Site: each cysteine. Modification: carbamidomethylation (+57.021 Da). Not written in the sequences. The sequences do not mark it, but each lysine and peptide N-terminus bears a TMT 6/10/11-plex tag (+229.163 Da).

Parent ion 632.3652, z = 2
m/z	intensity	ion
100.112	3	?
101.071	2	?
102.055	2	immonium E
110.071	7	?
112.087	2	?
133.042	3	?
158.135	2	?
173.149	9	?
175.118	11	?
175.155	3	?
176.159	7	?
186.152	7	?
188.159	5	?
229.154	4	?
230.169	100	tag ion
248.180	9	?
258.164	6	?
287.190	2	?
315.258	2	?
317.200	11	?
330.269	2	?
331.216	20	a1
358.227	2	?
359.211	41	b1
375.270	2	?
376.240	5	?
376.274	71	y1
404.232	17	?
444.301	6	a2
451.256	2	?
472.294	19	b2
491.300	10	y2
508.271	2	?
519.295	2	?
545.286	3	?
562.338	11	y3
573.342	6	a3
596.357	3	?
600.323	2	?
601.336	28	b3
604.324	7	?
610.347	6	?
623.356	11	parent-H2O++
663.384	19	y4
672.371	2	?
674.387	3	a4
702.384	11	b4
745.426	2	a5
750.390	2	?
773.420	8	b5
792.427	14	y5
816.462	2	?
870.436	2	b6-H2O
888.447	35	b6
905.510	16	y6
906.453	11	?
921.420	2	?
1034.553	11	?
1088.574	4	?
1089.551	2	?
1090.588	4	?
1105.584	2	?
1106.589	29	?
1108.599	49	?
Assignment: ELETADK (0.99)
Chemical formula: C49[13C]8H96N10[15N]2O19
Calculated mass: 1262.7124 Da
Precursor mass error: +2.7 ppm
Bonds covered: 6 of 6
Protein: Perilipin (NEMVEDRAFT_v1g237612, A7SZB9)
Location: 188-194
Organism: Nematostella vectensis
Precursor neutral mass: 1262.716 Da

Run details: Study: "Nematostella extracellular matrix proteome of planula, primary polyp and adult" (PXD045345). Species: Nematostella vectensis. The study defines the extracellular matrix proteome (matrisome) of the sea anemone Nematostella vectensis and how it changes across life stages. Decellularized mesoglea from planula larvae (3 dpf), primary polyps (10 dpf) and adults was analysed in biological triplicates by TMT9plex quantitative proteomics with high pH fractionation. Conditions of this sample: material: decellularized mesoglea (extracellular matrix). Digestion protease: trypsin. Note that the instrument was Q Exactive.